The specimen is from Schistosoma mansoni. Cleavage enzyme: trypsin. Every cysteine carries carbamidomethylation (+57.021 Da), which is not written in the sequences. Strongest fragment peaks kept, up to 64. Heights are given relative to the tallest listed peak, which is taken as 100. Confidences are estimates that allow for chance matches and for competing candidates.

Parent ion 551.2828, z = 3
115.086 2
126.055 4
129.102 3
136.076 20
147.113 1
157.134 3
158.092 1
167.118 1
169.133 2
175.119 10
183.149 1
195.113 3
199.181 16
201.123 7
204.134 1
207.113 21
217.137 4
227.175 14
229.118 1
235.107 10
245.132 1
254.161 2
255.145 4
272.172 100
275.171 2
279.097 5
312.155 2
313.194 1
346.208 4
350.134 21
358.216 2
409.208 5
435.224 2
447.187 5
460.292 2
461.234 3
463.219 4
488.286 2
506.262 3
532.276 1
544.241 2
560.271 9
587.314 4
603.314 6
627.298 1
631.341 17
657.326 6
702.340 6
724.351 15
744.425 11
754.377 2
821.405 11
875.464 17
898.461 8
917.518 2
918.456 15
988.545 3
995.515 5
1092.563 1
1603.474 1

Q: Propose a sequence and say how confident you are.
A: AYDIPPPPVDISDPR
Confidence: 99%
Alternative assignments: none close

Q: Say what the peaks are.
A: 175.119 y1 | 272.172 y2 | 587.314 y5 | 702.340 y6 | 898.461 y8 | 995.515 y9 | 1092.563 y10 | 235.107 b2 | 350.134 b3 | 463.219 b4 | 560.271 b5 | 657.326 b6 | 754.377 b7 | 158.092 y1-17 | 254.161 y2-18 | 255.145 y2-17 | 207.113 a2 | 435.224 a4 | 532.276 a5 | 167.118 internal-PP-28 | 195.113 internal-PP | 201.123 internal-IS | 229.118 internal-DI | 279.097 internal-YD | 312.155 internal-PVD | 409.208 internal-PPVD | 488.286 internal-PPPPV | 506.262 internal-PPPVD | 603.314 internal-PPPPVD | 627.298 internal-PVDISD | 136.076 imm Y

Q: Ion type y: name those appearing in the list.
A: y1, y2, y5, y6, y8, y9 and y10.

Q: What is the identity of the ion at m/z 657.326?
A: m/z 657.326 is b6: the first 6 residues (AYDIPP), charge 1+.

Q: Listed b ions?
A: b2, b3, b4, b5, b6 and b7.